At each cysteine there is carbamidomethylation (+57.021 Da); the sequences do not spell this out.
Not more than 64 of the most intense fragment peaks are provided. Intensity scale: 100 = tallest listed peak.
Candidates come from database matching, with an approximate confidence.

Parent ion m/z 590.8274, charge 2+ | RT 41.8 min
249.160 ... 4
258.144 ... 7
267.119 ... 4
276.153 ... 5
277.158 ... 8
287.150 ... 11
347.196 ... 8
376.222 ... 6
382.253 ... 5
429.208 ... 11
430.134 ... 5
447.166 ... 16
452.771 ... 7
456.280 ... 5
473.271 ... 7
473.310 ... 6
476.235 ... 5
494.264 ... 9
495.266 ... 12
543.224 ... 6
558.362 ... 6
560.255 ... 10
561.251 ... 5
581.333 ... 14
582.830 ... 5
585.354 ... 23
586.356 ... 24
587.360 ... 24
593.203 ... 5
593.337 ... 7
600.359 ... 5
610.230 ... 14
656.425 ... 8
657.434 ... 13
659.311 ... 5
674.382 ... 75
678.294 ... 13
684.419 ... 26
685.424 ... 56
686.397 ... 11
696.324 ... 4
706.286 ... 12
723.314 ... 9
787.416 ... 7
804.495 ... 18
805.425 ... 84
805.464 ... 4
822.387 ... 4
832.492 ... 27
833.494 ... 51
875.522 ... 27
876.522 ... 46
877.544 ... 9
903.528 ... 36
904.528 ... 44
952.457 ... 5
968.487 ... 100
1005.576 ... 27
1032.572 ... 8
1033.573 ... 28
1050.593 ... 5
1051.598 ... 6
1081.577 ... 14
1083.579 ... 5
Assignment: VLYMSNNIVK (0.65) or VLYMSNNLVK (0.30)
I/L variants: identical fragment masses.
Measured neutral mass: 1179.640 Da
What each peak is (best match):
  473.31 y4
  587.36 y5
  674.38 y6
  805.43 y7
  968.49 y8
  1081.58 y9
  376.22 b3
  822.39 b7
  456.28 y4-17
  787.42 y7-18
  476.24 y8-17(2+)
  429.21 int(SNNI)
  447.17 int(MSNN)

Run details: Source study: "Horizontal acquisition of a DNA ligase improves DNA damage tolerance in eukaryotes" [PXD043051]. The origin of the sample is Adineta vaga. Sample conditions: material: whole animal soluble protein extract. The peptides result from digestion with trypsin. The data come from timsTOF Pro.